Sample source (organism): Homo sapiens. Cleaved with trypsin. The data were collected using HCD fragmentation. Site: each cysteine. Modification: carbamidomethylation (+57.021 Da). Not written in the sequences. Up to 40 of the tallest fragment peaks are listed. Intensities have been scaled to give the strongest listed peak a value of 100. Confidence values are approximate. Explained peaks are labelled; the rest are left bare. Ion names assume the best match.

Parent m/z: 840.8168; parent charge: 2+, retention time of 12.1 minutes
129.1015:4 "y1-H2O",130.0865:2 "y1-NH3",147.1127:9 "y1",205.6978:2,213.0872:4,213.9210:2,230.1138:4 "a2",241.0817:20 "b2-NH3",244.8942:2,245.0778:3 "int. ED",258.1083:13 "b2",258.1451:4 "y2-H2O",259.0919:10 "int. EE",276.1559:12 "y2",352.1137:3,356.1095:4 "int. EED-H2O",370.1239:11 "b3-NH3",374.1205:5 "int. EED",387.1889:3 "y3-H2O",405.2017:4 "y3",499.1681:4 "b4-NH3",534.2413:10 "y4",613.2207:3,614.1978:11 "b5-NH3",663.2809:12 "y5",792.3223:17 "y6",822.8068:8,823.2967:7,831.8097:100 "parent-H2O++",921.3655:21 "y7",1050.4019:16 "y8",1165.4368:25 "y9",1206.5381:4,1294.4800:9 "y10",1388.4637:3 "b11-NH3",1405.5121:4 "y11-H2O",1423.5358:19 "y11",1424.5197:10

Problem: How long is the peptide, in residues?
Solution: The peptide is 13 residues long.

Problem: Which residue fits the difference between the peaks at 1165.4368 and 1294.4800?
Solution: Gap: 129.0432 | Match: glutamate (E) | Residue mass: 129.0426

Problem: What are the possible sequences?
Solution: {"QEEEDEEEEEEEK": 0.99}

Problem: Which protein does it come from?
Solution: Transcription cofactor vestigial-like protein 3 (VGLL3, A8MV65), residues 63 to 75.

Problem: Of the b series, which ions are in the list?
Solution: b2.

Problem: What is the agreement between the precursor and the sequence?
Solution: Referenced to the computed m/z of 840.8158, the error is +1.2 ppm.

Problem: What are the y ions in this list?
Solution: y1, y2, y3, y4, y5, y6, y7, y8, y9, y10 and y11.